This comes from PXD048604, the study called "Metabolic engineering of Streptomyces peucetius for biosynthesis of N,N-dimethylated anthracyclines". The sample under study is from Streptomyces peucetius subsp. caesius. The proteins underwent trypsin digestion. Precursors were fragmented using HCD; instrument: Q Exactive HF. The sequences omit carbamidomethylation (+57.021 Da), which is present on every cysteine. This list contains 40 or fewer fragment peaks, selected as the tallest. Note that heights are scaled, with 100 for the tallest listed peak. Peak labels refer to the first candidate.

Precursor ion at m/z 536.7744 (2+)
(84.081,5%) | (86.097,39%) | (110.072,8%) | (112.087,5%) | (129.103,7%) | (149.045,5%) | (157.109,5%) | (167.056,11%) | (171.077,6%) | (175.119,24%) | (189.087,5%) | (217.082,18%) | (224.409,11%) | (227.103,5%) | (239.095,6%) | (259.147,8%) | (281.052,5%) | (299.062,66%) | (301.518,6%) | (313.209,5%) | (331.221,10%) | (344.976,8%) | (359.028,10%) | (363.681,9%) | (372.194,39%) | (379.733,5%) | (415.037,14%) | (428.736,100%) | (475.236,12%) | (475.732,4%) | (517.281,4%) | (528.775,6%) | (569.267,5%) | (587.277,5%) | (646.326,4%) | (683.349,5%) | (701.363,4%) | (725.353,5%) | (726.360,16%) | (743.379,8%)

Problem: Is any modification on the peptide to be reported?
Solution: No modifications to list.

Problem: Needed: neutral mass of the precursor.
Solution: Take the m/z, subtract 1.00728, multiply what remains by 2, and you get 1071.534 Da.

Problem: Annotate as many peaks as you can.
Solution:
175.119  y1+ +R
331.221  y2+ +R
517.281  y4+ +GE
259.147  y4++
646.326  y5+ +E
743.379  y6+ +P
372.194  y6++
428.736  y7++ +I
217.082  b2+ +TD
157.109  y1-H2O+
313.209  y2-H2O+
726.360  y6-NH3+
363.681  y6-NH3++
189.087  a2+
227.103  int. PE
569.267  int. PEGER
86.097  imm L/I
112.087  imm R-NH3

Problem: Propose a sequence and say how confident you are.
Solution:
#1 TDIPEGERR - 99%

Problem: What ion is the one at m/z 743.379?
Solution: The ion at m/z 743.379 is y6+, corresponding to the last 6 residues (PEGERR), charge 1+.

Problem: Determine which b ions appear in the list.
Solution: b2.

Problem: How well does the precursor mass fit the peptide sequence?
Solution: Error +3.1 ppm vs. calculated m/z 536.7727.

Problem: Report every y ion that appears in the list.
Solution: y1, y2, y4, y5, y6 and y7.